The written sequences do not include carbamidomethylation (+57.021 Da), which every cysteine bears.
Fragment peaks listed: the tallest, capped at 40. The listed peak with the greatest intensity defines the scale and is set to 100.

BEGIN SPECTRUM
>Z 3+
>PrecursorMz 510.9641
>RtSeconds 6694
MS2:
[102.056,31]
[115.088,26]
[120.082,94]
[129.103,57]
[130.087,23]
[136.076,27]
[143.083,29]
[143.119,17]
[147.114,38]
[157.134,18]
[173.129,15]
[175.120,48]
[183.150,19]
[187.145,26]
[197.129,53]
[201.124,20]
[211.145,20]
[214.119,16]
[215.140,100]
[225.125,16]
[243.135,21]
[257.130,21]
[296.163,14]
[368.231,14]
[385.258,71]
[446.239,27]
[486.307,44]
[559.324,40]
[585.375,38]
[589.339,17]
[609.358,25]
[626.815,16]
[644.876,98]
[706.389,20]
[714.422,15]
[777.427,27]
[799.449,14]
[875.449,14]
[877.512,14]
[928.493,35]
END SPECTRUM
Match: ELAVRTFEVTPIR [0.99]
Molecular formula: C69H115N19O20 | Monoisotopic mass: 1529.8566 Da | Mass error: +9.1 ppm | Intensity explained: 59% | Bonds covered: 7 of 12 | Species: Homo sapiens | Residues whose order the peaks leave open: E1-L2, V4-F7, P11-I12
Assigned peaks:
mz,ion
215.140,a2
644.876,y11^2
120.082,imm F
385.258,y3
175.120,y1
486.307,y4
585.375,y5
928.493,b8-18
102.056,a1
609.358,y10^2
243.135,b2
201.124,int VT
211.145,int PI
183.150,int PI-28
225.125,b2-18
714.422,y6
173.129,int VT-28
296.163,b3-18
368.231,y3-17
799.449,b7-18

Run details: The sample derives from Homo sapiens. Recorded for this sample: method: Q Exactive, LC-MS/MS. Proteolysis: trypsin. Tandem mass spectra were obtained by HCD.